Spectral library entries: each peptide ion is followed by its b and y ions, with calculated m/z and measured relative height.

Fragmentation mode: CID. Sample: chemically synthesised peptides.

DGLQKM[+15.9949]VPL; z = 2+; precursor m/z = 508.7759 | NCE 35
229.155 569 y2
286.140 30 b3
328.223 20 y3
366.210 10 y6 2+
394.702 20 b7 2+
414.198 20 b4
422.752 40 y7 2+
443.229 150 b8 2+
451.262 20 y8 2+
603.353 60 y5
689.329 30 b6
731.412 60 y6
788.397 999 b7
885.450 10 b8

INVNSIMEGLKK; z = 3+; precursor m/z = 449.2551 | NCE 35
228.134 190 b2
327.203 30 b3
353.202 40 y6 2+
409.744 20 y7 2+
453.260 40 y8 2+
510.281 230 y9 2+
528.278 20 b5
559.816 999 y10 2+
574.356 50 y5
600.326 30 b11 2+
616.837 889 y11 2+
641.362 20 b6
705.396 70 y6

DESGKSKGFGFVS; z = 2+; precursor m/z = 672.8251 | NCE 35
205.118 48 y2
245.077 317 b2
332.109 95 b3
352.187 48 y3
371.200 79 y7 2+
389.130 48 b4
409.208 79 y4
478.764 16 y9 2+
507.274 79 y10 2+
517.225 79 b5
550.790 999 y11 2+
556.277 95 y5
570.770 127 b11 2+
604.257 111 b6
613.298 79 y6
615.312 523 y12 2+
620.304 555 b12 2+
732.352 190 b7
741.393 111 y7
789.374 63 b8
828.425 523 y8
936.442 254 b9
956.520 79 y9
993.464 127 b10
1013.541 159 y10
1100.573 127 y11
1140.532 206 b11

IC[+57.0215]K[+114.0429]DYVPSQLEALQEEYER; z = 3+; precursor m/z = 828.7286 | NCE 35
304.162 30 y2
427.188 20 y6 2+
467.225 140 y3
483.730 10 y7 2+
516.260 20 b3
519.249 10 y8 2+
539.255 10 b8 2+
583.770 20 y9 2+
596.267 140 y4
603.285 30 b9 2+
631.287 30 b4
640.312 20 y10 2+
659.827 50 b10 2+
704.341 30 y11 2+
724.348 60 b11 2+
725.310 320 y5
747.857 10 y12 2+
759.867 120 b12 2+
794.350 90 b5
796.384 999 y13 2+
816.409 70 b13 2+
845.918 50 y14 2+
853.369 350 y6
880.438 100 b14 2+
893.419 749 b6
927.449 10 y15 2+
944.959 90 b15 2+
966.453 190 y7
984.963 10 y16 2+
1009.480 50 b16 2+
1037.490 170 y8
1077.503 40 b8
1091.012 30 b17 2+
1106.032 120 y17 2+
1155.533 60 b18 2+
1166.532 120 y9
1186.047 20 y18 2+
1205.562 40 b9
1279.616 40 y10
1318.646 20 b10
1447.689 10 b11
1591.760 10 y13
1631.810 10 b13